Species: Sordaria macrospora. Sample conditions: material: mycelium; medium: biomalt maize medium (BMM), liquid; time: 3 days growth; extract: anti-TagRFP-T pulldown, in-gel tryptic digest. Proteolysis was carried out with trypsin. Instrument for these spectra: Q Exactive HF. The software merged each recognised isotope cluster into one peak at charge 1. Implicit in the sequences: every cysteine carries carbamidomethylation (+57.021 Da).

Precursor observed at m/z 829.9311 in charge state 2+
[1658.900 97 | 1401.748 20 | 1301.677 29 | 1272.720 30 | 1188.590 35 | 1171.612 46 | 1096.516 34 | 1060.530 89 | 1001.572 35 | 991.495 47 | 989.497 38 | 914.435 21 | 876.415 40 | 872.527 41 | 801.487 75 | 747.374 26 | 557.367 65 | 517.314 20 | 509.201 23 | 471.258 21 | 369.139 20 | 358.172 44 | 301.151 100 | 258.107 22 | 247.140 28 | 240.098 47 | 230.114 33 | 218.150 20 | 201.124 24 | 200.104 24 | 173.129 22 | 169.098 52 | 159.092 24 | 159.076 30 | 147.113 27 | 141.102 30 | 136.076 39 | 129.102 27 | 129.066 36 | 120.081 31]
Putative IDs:
1. TGAQLQAIEDDWLAK [90%]
Modified residues: none
Elemental formula: C73H115N19O25
Theoretical neutral mass: 1657.8312 Da
Precursor mass error: +9.9 ppm
Share of listed intensity explained: 35%
Neutral mass: 1657.848 Da
Residues whose order the peaks leave open: T1-G2, W12-L13
Peak identities:
| m/z | ion |
|---|---|
| 1060.530 | y9 |
| 358.172 | b4 |
| 876.415 | y7 |
| 989.497 | y8 |
| 1188.590 | y10 |
| 230.114 | b3 |
| 159.076 | b2 |
| 1301.677 | y11 |
| 129.102 | y1-H2O |
| 147.113 | y1 |
| 747.374 | y6 |
| 201.124 | y2-NH3 |
| 159.092 | immonium W |
| 471.258 | b5 |
| 218.150 | y2 |
| 517.314 | y4 |